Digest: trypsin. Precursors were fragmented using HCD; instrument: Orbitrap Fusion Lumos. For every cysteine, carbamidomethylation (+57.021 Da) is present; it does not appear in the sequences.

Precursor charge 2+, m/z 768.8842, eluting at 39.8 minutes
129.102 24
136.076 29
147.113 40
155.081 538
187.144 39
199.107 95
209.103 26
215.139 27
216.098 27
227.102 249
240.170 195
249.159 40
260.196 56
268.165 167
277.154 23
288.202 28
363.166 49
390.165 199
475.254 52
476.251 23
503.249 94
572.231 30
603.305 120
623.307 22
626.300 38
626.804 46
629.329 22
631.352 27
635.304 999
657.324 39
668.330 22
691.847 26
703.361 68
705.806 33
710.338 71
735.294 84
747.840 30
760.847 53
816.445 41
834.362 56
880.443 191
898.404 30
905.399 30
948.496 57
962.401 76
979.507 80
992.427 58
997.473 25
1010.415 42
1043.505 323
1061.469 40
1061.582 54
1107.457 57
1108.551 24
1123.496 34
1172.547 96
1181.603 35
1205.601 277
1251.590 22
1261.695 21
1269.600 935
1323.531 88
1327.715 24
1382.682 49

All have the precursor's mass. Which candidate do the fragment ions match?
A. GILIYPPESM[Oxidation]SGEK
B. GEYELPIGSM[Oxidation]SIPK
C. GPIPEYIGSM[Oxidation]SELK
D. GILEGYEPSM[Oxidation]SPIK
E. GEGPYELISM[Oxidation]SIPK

Selected: C, GPIPEYIGSM[Oxidation]SELK.

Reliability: 99%
Labelled peaks:
y1-H2O: 129.10
Y immonium: 136.08
y1: 147.11
b2: 155.08
int. PE-CO: 199.11
int. PE: 227.10
a3: 240.17
int. YI-CO: 249.16
y2: 260.20
b3: 268.17
int. YI: 277.15
int. PEY: 390.17
b5-H2O: 476.25
int. IPEY: 503.25
y11-CH4SO²⁺: 603.31
y5: 623.31
y11-H2O²⁺: 626.30
y11-H2O²⁺ iso1: 626.80
a6: 629.33
y11²⁺: 635.30
b6: 657.32
y12²⁺: 691.85
y7-CH4SO: 703.36
y6: 710.34
y8-CH4SO: 816.45
y8: 880.44
y9-CH4SO: 979.51
y9: 1043.51
y10-CH4SO: 1108.55
y10: 1172.55
y11-CH4SO: 1205.60
y11-H2O: 1251.59
y11: 1269.60
y12: 1382.68